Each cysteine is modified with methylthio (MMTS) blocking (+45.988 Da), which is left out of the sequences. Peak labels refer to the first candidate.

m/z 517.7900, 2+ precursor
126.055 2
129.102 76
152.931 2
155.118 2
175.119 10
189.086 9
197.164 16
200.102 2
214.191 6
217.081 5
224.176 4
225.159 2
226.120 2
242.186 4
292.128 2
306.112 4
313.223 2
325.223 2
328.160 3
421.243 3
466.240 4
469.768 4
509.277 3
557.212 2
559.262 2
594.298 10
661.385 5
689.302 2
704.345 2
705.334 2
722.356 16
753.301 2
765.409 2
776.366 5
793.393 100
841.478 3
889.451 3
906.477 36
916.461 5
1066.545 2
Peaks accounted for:
y1: 175.119
y3: 466.240
y4: 594.298
y5: 722.356
y6: 793.393
y7: 906.477
b2: 242.186
b3: 313.223
y5-NH3: 705.334
y6-NH3: 776.366
y7-NH3: 889.451
b2-H2O: 224.176
b2-NH3: 225.159
a2: 214.191
precursor-NH3^2: 509.277
int. AQ: 200.102
int. QY: 292.128
int. AQQ: 328.160
Peptide: KIAQQYQR
Estimated confidence: secure
Mods: none
Molecular formula: C45H75N15O13
Theoretical neutral mass: 1033.5669 Da
Mass error: -1.4 ppm
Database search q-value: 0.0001
Measured neutral mass: 1033.565 Da

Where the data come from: The biological source of the sample is Marchantia polymorpha. Digestion was done with trypsin. The mass spectrometer used was Orbitrap Exploris 480, with HCD as the fragmentation method.